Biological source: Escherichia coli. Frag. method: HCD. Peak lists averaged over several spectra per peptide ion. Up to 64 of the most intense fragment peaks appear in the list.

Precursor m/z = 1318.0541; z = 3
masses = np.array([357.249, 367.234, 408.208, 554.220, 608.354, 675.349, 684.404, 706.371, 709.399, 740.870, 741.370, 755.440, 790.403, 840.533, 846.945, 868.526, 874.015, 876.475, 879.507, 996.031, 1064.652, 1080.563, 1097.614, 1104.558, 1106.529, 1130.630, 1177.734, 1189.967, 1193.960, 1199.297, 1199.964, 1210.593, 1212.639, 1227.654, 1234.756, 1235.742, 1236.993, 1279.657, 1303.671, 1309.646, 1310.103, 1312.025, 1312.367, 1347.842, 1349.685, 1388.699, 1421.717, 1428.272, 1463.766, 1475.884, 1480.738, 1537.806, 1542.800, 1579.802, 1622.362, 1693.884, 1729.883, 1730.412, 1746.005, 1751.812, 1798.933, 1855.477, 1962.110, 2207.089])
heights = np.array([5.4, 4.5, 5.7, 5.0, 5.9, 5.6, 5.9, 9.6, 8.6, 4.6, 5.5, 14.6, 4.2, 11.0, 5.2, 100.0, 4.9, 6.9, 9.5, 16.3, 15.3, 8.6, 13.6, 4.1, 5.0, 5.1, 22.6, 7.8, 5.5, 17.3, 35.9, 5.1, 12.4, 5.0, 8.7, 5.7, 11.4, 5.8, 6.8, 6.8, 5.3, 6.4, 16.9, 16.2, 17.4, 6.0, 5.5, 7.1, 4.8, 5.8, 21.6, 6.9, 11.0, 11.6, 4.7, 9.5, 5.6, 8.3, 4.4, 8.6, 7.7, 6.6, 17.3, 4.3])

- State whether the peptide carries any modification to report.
  No, none to report.

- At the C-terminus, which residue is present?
  Lysine, symbol K.

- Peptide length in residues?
  It has 39 residues.

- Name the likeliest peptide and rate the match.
  RITEALAIPVIGIGAGNVTDGQILVMHDAFGITGGHIPK
Match confidence: 99%

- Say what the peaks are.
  [(357.249, "y3"), (608.354, "y6"), (709.399, "y7"), (879.507, "y9"), (1097.614, "y11"), (1212.639, "y12"), (1349.685, "y13"), (675.349, "y13^2+"), (1480.738, "y14"), (740.870, "y14^2+"), (1579.802, "y15"), (790.403, "y15^2+"), (846.945, "y16^2+"), (996.031, "y19^2+"), (2207.089, "y21"), (1210.593, "y23^2+"), (1542.800, "y31^2+"), (684.404, "b6"), (755.440, "b7"), (868.526, "b8"), (1064.652, "b10"), (1177.734, "b11"), (1234.756, "b12"), (1347.842, "b13"), (1475.884, "b15"), (1746.005, "b18"), (1962.110, "b20"), (1130.630, "b23^2+"), (1428.272, "b28^2+"), (1463.766, "b29^2+"), (1622.362, "b32^2+"), (1729.883, "b35^2+"), (1080.563, "y11-NH3"), (840.533, "a8"), (1312.025, "p-H2O^3+"), (1312.367, "p-NH3^3+"), (367.234, "internal PVIG"), (741.370, "y14^2+ isotope"), (1235.742, "b12 isotope"), (1730.412, "b35^2+ isotope")]

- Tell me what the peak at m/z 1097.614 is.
  The signal at m/z 1097.614 corresponds to y11, namely the last 11 residues (AFGITGGHIPK), charge 1+.

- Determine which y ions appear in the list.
  y3, y6, y7, y9, y11, y12, y13, y14, y15, y16, y19, y21, y23 and y31.

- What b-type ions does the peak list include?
  b6, b7, b8, b10, b11, b12, b13, b15, b18, b20, b23, b28, b29, b32 and b35.

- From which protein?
  3-methyl-2-oxobutanoate hydroxymethyltransferase (panB, P31057), residues 190 to 228.